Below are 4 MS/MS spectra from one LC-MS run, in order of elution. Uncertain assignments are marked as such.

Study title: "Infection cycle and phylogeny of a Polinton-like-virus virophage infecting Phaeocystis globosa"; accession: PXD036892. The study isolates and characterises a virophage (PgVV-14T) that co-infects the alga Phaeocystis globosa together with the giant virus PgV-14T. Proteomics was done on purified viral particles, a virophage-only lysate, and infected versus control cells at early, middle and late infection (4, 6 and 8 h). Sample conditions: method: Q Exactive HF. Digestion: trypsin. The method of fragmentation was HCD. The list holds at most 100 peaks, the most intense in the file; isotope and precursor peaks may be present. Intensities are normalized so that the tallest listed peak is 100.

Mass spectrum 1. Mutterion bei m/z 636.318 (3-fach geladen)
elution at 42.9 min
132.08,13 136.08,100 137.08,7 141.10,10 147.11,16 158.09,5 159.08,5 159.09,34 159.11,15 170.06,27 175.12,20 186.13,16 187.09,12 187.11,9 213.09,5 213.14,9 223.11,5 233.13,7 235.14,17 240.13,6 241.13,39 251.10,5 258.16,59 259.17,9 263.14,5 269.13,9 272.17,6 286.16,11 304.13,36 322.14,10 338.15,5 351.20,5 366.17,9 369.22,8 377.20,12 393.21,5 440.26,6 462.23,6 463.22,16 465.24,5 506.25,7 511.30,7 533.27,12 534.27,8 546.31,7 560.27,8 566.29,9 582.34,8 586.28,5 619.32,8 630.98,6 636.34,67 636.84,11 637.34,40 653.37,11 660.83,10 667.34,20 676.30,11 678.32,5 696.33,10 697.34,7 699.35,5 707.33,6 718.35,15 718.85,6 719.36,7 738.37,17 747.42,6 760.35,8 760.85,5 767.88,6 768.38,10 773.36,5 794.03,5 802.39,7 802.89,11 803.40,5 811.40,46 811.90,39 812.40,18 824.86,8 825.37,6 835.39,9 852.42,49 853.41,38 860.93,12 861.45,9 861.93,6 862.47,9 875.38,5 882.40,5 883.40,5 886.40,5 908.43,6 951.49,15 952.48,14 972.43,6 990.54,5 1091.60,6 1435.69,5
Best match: WVSVDNDTKEKVESE(+14.02)K
Confidence: 0.60
Could also be: WVSVDNDTKEKVE(+14.02)SEK - 0.10
Assigned peaks, taking the likeliest candidate: {"147.11": "y1", "159.09": "imm. W", "258.16": "a2", "259.17": "a2 isotope", "286.16": "b2", "377.20": "y3", "506.25": "y4", "546.31": "y9^2", "660.83": "y11^2", "718.35": "y12^2", "718.85": "y12^2 isotope", "767.88": "y13^2", "768.38": "y13^2 isotope", "802.39": "y14-18^2", "802.89": "y14-17^2", "803.40": "y14-17^2 isotope", "811.40": "y14^2", "811.90": "y14^2 isotope", "812.40": "y14^2 2nd isotope", "852.42": "y15-17^2", "860.93": "y15^2", "990.54": "y8", "1091.60": "y9", "1435.69": "y12"}

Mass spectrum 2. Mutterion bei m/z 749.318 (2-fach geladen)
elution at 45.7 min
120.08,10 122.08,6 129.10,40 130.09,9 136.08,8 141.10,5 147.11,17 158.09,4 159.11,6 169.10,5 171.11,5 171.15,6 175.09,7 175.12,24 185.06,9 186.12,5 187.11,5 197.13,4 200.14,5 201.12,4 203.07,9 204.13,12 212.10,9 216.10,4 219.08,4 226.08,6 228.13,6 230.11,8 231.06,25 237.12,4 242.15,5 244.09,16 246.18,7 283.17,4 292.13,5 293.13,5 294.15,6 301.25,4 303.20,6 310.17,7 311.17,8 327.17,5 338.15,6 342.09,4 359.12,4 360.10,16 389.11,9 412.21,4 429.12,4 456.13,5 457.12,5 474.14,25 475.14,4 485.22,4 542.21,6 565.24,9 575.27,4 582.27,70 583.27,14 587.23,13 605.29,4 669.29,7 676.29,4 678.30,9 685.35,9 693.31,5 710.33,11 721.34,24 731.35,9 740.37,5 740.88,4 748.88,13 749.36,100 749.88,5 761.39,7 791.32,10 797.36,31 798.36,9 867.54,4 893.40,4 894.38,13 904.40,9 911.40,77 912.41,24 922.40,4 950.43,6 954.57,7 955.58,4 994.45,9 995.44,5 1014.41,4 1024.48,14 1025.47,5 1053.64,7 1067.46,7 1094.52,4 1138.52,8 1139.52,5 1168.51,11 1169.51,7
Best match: DDENINSQPFM(+31.99)R
Confidence: 0.90
Assigned peaks: {"120.08": "imm. F", "158.09": "y1-17", "175.12": "y1", "200.14": "int. NI-28", "203.07": "a2", "216.10": "int. SQ", "226.08": "int. EN-18", "228.13": "int. NI", "231.06": "b2", "244.09": "int. EN", "338.15": "y2", "342.09": "b3-18", "359.12": "int. DEN", "360.10": "b3", "456.13": "b4-18", "457.12": "b4-17", "474.14": "b4", "485.22": "y3", "565.24": "y4-17", "582.27": "y4", "583.27": "y4 isotope", "587.23": "b5", "693.31": "y5-17", "710.33": "y5", "797.36": "y6", "798.36": "y6 isotope", "893.40": "y7-18", "894.38": "y7-17", "911.40": "y7", "912.41": "y7 isotope", "1024.48": "y8", "1138.52": "y9", "1139.52": "y9 isotope"}

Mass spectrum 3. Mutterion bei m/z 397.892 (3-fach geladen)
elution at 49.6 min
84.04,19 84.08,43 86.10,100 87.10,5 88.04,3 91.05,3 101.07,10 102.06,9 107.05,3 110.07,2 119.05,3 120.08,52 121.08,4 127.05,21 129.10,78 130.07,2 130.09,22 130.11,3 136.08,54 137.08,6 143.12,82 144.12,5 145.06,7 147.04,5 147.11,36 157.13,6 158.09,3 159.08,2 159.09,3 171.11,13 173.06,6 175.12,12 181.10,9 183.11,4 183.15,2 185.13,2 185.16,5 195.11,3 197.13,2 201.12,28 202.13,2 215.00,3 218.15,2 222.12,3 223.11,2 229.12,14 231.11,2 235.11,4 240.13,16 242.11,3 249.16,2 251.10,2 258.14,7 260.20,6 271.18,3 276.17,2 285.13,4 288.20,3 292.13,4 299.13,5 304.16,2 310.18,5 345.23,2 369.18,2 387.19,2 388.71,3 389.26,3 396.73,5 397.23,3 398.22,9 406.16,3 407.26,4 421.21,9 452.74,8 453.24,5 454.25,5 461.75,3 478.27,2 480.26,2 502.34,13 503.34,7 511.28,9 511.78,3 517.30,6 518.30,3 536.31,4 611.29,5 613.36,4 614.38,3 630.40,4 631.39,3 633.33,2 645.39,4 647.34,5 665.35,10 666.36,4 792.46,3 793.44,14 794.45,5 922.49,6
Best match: unassigned

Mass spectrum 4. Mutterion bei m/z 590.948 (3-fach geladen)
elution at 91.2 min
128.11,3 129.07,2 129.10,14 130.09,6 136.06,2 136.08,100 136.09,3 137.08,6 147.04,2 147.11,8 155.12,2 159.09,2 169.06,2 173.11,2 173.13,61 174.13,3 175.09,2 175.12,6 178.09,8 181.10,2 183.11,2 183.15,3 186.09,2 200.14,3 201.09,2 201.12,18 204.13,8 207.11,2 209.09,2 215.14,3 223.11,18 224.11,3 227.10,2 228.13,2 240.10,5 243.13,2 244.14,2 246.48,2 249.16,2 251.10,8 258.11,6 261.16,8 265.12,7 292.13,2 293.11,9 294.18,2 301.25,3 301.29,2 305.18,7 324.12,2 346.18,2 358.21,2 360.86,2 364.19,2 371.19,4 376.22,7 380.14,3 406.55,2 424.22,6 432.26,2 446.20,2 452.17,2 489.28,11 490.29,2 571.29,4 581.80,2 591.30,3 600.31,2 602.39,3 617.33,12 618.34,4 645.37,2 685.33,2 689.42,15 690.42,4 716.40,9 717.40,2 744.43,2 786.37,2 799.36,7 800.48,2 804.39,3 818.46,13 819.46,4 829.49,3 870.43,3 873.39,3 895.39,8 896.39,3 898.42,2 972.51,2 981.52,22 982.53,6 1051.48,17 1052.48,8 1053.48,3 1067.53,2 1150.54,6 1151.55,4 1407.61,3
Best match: no peptide assigned